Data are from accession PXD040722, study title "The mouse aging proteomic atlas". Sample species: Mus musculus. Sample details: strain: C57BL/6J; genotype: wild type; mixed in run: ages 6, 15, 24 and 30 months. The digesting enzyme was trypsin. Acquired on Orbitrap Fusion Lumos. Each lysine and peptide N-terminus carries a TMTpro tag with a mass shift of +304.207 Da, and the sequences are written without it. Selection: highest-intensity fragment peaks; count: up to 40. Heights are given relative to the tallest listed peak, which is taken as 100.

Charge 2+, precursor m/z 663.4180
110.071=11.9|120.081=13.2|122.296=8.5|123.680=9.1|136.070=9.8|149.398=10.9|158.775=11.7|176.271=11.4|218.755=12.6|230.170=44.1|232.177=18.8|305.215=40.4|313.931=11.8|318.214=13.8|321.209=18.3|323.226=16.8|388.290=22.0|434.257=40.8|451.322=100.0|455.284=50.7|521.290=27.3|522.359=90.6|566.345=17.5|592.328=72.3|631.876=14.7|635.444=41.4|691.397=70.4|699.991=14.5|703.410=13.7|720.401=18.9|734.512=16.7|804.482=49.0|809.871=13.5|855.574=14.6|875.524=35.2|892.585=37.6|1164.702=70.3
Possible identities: {"ESAVIAK": "99%"}
Mods: only the fixed ones; Molecular formula: C47[13C]14H106N10[15N]4O17; Bonds covered: 6 of 6; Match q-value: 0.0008; Taxon: Mus musculus
Peaks accounted for:
110.071=11.9 [?]|120.081=13.2 [?]|122.296=8.5 [?]|123.680=9.1 [?]|136.070=9.8 [?]|149.398=10.9 [?]|158.775=11.7 [?]|176.271=11.4 [?]|218.755=12.6 [?]|230.170=44.1 [?]|232.177=18.8 [?]|305.215=40.4 [tag ion]|313.931=11.8 [?]|318.214=13.8 [?]|321.209=18.3 [?]|323.226=16.8 [?]|388.290=22.0 [?]|434.257=40.8 [b1]|451.322=100.0 [y1]|455.284=50.7 [?]|521.290=27.3 [b2]|522.359=90.6 [y2]|566.345=17.5 [?]|592.328=72.3 [b3]|631.876=14.7 [?]|635.444=41.4 [y3]|691.397=70.4 [b4]|699.991=14.5 [?]|703.410=13.7 [?]|720.401=18.9 [?]|734.512=16.7 [y4]|804.482=49.0 [b5]|809.871=13.5 [?]|855.574=14.6 [?]|875.524=35.2 [b6]|892.585=37.6 [y6]|1164.702=70.3 [?]